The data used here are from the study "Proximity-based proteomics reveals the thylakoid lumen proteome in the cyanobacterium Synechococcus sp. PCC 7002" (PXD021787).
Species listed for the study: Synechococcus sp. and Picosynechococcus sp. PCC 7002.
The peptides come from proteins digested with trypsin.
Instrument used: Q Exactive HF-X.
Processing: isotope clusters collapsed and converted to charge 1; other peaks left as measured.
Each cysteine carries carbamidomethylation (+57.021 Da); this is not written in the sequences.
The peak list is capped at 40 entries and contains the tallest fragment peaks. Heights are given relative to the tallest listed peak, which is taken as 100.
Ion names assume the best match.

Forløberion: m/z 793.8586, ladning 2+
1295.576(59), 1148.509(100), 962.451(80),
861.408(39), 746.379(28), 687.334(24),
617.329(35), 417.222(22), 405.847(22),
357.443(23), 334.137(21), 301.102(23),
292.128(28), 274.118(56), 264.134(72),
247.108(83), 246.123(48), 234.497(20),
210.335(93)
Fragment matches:
- 264.134: a2
- 274.118: b2-H2O
- 292.128: b2
- 334.137: internal FGE
- 417.222: y3
- 617.329: y5
- 746.379: y6
- 861.408: y7
- 962.451: y8
- 1148.509: y10
- 1295.576: y11
Interpretation: QYFGETDETVNQR (prob. 0.99)
Mods: none
Formula: C67H99N19O26
Monoisotopic mass: 1585.7009 Da
Explained intensity: 62%
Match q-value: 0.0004
Residues the ladder does not order: Q1-Y2, G4-E5, T9-V10, N11-R13